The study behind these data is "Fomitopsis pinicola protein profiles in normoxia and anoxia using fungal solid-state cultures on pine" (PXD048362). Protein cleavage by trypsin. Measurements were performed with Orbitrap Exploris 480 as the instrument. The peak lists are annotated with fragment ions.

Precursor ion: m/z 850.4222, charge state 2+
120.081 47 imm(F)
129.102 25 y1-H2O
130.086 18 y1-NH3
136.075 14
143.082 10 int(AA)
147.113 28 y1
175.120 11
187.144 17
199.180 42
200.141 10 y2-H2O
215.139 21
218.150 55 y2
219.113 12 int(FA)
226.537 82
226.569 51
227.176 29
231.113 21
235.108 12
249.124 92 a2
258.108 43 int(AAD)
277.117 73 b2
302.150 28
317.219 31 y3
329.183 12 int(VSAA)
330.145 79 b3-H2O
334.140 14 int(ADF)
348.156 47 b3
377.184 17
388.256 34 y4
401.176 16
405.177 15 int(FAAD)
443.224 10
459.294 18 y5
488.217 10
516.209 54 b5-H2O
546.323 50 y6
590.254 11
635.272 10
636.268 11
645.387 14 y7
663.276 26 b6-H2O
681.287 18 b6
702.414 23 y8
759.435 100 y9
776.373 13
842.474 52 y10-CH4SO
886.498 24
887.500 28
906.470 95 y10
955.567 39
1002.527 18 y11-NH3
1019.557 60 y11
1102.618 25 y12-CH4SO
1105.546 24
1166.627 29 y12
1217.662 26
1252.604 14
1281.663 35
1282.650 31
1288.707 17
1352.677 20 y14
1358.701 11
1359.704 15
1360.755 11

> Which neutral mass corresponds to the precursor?
Result 1698.830 Da; calc: (m/z − 1.00728) × 2.

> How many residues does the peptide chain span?
The peptide has 17 residues.

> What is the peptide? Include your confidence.
EFAADFLM(+15.99)GGVSAAVAK
Assignment confidence: 0.99
Also possible: none

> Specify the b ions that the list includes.
b2, b3 and b6.

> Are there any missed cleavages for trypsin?
Count: 0.

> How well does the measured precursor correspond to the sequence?
That is an error of +0.7 ppm, since the calculated m/z is 850.4216.

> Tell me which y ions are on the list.
y1, y2, y3, y4, y5, y6, y7, y8, y9, y10, y11, y12 and y14.